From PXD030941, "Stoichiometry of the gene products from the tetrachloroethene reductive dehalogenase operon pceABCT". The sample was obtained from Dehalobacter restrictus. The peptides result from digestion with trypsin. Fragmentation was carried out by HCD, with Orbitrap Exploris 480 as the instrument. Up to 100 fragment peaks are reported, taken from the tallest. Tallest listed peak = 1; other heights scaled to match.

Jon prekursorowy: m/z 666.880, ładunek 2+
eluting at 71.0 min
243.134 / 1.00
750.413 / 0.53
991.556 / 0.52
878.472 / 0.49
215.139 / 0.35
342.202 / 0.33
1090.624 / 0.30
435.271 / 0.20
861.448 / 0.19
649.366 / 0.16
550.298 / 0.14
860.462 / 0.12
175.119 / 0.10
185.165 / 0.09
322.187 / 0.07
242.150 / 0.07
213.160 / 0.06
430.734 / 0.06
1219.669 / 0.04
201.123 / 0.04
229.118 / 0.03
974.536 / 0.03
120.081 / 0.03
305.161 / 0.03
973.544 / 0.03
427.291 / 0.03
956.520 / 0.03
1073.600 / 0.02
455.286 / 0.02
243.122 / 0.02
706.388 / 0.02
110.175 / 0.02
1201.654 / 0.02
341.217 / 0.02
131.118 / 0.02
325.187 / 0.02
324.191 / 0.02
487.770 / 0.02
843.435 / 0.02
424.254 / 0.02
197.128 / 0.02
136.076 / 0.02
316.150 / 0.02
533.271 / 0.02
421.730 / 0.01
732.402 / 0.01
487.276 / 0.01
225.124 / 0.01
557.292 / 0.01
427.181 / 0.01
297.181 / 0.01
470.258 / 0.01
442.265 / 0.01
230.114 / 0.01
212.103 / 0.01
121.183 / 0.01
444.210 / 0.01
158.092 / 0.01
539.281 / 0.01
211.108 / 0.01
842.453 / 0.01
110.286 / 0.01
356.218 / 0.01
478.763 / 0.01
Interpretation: LEVLQTVDIFR [very strong, 99%]
Modifications: none | Chemical formula: C61H101N15O18 | Theoretical neutral mass: 1331.7449 Da | Protein match: Acetolactate synthase small subunit (ilvN, A0A857DJ95) | Residues: 99-109 | Taxon: Dehalobacter restrictus | Observed mass: 1331.745 Da | Stretches of unproven order: none
Ion assignments:
175.119	y1
322.187	y2
435.271	y3
550.298	y4
649.366	y5
325.187	y5++
750.413	y6
878.472	y7
991.556	y8
1090.624	y9
1219.669	y10
243.134	b2
342.202	b3
455.286	b4
158.092	y1-NH3
305.161	y2-NH3
533.271	y4-NH3
732.402	y6-H2O
860.462	y7-H2O
861.448	y7-NH3
430.734	y7-H2O++
973.544	y8-H2O
974.536	y8-NH3
487.276	y8-H2O++
487.770	y8-NH3++
1073.600	y9-NH3
1201.654	y10-H2O
225.124	b2-H2O
324.191	b3-H2O
215.139	a2
427.291	a4
185.165	internal VL-CO
201.123	internal TV
211.108	internal EV-H2O
212.103	internal QT-H2O
213.160	internal VL
229.118	internal EV
230.114	internal QT
242.150	internal LQ
316.150	internal TVD
341.217	internal VLQ
442.265	internal VLQT
444.210	internal QTVD
470.258	internal EVLQ
120.081	immonium F